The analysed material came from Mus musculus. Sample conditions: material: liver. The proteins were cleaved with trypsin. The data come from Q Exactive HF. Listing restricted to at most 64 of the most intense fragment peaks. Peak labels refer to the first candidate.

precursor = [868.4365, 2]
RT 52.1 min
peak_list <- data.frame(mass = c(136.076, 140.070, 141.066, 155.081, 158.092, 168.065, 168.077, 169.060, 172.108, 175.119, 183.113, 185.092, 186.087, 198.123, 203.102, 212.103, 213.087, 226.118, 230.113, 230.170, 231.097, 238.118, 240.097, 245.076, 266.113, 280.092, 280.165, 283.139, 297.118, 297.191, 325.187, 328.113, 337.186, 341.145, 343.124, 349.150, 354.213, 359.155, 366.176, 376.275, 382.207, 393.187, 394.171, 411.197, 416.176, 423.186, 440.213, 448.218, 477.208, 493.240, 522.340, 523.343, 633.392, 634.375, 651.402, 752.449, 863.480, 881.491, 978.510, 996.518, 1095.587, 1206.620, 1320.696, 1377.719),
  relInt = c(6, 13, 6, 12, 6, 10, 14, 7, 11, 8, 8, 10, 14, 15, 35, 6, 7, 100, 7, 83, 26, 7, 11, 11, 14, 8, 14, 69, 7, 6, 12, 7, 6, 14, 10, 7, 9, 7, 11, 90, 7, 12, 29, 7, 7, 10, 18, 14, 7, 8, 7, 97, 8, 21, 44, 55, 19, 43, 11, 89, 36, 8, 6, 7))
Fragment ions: 376.275 y1 +K[TMT6plex]; 523.343 y2 +F; 651.402 y3 +Q; 752.449 y4 +T; 881.491 y5 +E; 996.518 y6 +D; 1095.587 y7 +V; 1320.696 y9 +PQ; 1377.719 y10 +G; 231.097 b2 +TE; 359.155 b3 +Q; 416.176 b4 +G; 633.392 y3-H2O; 634.375 y3-NH3; 863.480 y5-H2O; 978.510 y6-H2O; 1206.620 y8-NH3; 213.087 b2-H2O; 341.145 b3-H2O; 203.102 a2; 155.081 GP internal; 158.092 QG-CO internal; 186.087 QG internal; 198.123 PQ-CO internal; 212.103 TQ-H2O internal; 226.118 PQ internal; 230.113 TQ internal; 245.076 DE internal; 283.139 QGP internal; 325.187 PQV internal; 382.207 GPQV internal; 411.197 QGPQ internal; 440.213 PQVD internal; 230.170 intact tag
Suggested sequence: TEQGPQVDETQFK[TMT6plex]
Posterior probability: 99%
Chemical formula: C72[13C]4H119N18[15N]O27; Intensity explained: 77%; Cleavages seen: 10 of 12; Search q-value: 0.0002; Protein: Aldehyde dehydrogenase, mitochondrial (Aldh2, P47738); Residues: 358-370; Order not fixed by the main ion series: T1-E2, P5-Q6